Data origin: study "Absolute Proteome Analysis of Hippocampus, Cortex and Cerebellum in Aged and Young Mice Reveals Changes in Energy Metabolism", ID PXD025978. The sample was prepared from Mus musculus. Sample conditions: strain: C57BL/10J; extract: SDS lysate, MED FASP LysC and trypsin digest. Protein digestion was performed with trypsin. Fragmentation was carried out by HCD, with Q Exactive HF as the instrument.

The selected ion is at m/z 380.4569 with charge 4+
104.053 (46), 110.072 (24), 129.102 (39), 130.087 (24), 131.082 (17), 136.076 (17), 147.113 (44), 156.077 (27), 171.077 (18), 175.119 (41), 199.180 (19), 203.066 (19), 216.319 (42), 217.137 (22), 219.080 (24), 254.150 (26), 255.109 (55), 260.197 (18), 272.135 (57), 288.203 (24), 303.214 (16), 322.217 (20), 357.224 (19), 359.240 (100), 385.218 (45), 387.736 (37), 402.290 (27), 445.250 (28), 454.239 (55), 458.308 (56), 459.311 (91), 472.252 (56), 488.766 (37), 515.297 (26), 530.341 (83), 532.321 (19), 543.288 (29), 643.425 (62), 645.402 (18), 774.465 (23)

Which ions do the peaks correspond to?
147.113 y(1) +K; 303.214 y(2) +R; 530.341 y(4) +QV; 643.425 y(5) +L; 322.217 y(5)^2; 774.465 y(6) +M; 387.736 y(6)^2; 445.250 y(7)^2 +D; 488.766 y(8)^2 +S; 272.135 b(2) +DR; 385.218 b(3) +L; 472.252 b(4) +S; 543.288 b(5) +A; 129.102 y(1)-18; 130.087 y(1)-17; 255.109 b(2)-17; 454.239 b(4)-18; 357.224 a(3); 515.297 a(5); 203.066 internal-SD; 104.053 imm. M

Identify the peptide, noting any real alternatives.
DRLSASDMLQVRK
Confidence in the match: 99%

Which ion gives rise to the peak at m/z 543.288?
Identity of m/z 543.288: b(5) - the first 5 residues (DRLSA), charge 1+.

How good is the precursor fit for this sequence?
Taking 380.4569 as the calculated m/z, the error equals +0.1 ppm.

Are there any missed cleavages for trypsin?
The number of missed sites is 2: after R2 and R12.

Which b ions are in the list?
b2, b3, b4 and b5.